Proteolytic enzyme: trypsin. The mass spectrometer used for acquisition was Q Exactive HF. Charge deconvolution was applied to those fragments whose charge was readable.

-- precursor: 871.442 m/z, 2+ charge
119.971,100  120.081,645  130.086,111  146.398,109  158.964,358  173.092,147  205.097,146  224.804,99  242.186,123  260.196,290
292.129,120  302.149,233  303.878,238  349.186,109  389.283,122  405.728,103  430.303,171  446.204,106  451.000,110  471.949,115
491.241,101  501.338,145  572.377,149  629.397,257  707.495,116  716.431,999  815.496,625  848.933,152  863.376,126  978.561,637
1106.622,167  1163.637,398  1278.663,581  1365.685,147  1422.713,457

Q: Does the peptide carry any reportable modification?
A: Yes. To report: deamidation on N6.

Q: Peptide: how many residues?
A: Number of residues: 18.

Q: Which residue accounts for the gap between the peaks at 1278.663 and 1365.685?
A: Peak-to-peak difference 87.022; matches serine (S), residue mass 87.032.

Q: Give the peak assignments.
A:
716.431 → y8
120.081 → imm(F)
978.561 → y10
815.496 → y9
1278.663 → y13
1422.713 → y15
1163.637 → y12
260.196 → y2
629.397 → y7
302.149 → b3-H2O
430.303 → y4
1106.622 → y11
572.377 → y6
173.092 → b2
1365.685 → y14
205.097 → int(FG)
501.338 → y5
242.186 → y2-H2O
292.129 → int(QY)
130.086 → y1-NH3
446.204 → b5-H2O

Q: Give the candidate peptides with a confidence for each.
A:
1) ATFGSN[+0.9840]GQYVSGAAGIIK, 99%

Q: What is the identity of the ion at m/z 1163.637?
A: The ion at m/z 1163.637 is y12, corresponding to the last 12 residues (GQYVSGAAGIIK), charge 1+.